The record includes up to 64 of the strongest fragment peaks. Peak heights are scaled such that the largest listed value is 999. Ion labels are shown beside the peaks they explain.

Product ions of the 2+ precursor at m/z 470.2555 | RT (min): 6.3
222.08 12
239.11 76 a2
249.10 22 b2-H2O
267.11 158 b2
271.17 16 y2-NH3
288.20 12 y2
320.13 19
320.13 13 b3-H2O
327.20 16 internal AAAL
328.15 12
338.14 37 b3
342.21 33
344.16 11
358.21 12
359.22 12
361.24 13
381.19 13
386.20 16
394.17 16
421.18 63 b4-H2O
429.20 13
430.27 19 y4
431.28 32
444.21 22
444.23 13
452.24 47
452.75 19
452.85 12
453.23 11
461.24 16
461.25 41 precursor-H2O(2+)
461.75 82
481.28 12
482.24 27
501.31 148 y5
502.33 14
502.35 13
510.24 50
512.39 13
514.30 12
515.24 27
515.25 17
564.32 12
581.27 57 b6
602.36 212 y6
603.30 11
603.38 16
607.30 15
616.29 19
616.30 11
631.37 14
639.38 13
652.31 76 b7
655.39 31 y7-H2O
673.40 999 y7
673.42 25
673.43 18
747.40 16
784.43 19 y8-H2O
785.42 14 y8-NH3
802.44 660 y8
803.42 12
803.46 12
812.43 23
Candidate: HEATAAALR
Certainty: 99%
Could also be: none
Elemental formula: C39H66N14O13
Theoretical neutral mass: 938.4934 Da
Precursor error: +3.3 ppm
Intensity explained: 76%
Cleavages seen: 7 of 8
Measured neutral mass: 938.496 Da
Order not shown by the fragments: L8-R9

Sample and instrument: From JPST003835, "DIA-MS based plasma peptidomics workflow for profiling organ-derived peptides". The sample was prepared from Mus musculus. Recorded for this sample: material: muscle; extract: endogenous peptide extract. The peptides were measured without protease digestion. Acquisition instrument: timsTOF HT.